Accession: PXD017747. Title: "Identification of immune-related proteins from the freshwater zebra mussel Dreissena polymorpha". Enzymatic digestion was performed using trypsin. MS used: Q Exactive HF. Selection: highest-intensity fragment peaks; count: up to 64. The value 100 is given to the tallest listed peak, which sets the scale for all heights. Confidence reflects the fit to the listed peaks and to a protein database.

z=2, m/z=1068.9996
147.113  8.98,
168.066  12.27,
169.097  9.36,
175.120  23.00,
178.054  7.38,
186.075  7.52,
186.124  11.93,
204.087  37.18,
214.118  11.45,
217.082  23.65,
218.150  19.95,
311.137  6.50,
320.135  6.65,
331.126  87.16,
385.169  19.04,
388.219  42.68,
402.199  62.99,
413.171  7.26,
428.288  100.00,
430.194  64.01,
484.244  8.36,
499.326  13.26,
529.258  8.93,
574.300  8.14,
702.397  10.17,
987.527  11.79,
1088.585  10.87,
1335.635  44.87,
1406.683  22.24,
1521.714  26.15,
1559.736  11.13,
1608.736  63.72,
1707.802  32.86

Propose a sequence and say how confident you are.
1. TDNVVSN(deam)ASC(cam)TTNC(cam)LAPLAK (confidence 99%)

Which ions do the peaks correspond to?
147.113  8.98 [y1],
168.066  12.27 [?],
169.097  9.36 [internal-AP],
175.120  23.00 [?],
178.054  7.38 [?],
186.075  7.52 [?],
186.124  11.93 [internal-NV-CO],
204.087  37.18 [?],
214.118  11.45 [internal-NV],
217.082  23.65 [b2],
218.150  19.95 [y2],
311.137  6.50 [?],
320.135  6.65 [?],
331.126  87.16 [b3],
385.169  19.04 [?],
388.219  42.68 [?],
402.199  62.99 [a4],
413.171  7.26 [b4-NH3],
428.288  100.00 [y4],
430.194  64.01 [b4],
484.244  8.36 [?],
499.326  13.26 [y5],
529.258  8.93 [b5],
574.300  8.14 [?],
702.397  10.17 [?],
987.527  11.79 [y9],
1088.585  10.87 [y10],
1335.635  44.87 [y12],
1406.683  22.24 [y13],
1521.714  26.15 [y14],
1559.736  11.13 [?],
1608.736  63.72 [y15],
1707.802  32.86 [y16]

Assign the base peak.
Peak m/z 428.288 -> y4: the last 4 residues (PLAK), charge 1+.

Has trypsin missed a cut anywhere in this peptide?
Zero.

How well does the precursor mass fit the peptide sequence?
The error is +0.9 ppm, given a calculated m/z of 1068.9986.

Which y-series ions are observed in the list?
y1, y2, y4, y5, y9, y10, y12, y13, y14, y15 and y16.